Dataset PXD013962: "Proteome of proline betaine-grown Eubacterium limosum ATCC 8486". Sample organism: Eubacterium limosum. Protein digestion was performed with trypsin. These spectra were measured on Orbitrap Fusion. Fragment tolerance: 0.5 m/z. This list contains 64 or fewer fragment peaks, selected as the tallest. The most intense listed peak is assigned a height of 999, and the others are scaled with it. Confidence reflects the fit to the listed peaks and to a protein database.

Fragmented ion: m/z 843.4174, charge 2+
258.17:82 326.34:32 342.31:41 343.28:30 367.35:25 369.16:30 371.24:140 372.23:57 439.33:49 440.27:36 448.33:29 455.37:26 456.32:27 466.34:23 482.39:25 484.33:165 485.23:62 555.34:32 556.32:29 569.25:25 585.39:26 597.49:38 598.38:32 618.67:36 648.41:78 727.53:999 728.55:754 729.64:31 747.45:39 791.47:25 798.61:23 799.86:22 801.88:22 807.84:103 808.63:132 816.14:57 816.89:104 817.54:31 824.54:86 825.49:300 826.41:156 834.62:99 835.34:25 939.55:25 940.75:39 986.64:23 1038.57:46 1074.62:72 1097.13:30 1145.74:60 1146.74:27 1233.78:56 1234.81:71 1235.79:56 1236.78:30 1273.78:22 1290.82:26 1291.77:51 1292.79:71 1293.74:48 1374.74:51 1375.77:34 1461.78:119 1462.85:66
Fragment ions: 448.33 (y4), 648.41 (y6), 747.45 (y7), 1074.62 (y10), 1145.74 (y11), 1273.78 (y12), 1374.74 (y13), 1461.78 (y14), 939.55 (b9), 1038.57 (b10), 834.62 (parent-H2O(2+)), 1146.74 (y11 13C), 1375.77 (y13 13C), 1462.85 (y14 13C)
Suggested sequence: SHSTQANNVVAEMGLK
Assignment confidence: 90%
Molecular formula: C69H116N22O25S
Error: -0.0 ppm
Explained intensity: 15%
Backbone bonds with an ion: 8 of 15
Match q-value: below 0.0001
Observed mass: 1684.820 Da
Order not shown by the fragments: S1-H2, N7-V9, A11-E12, M13-K16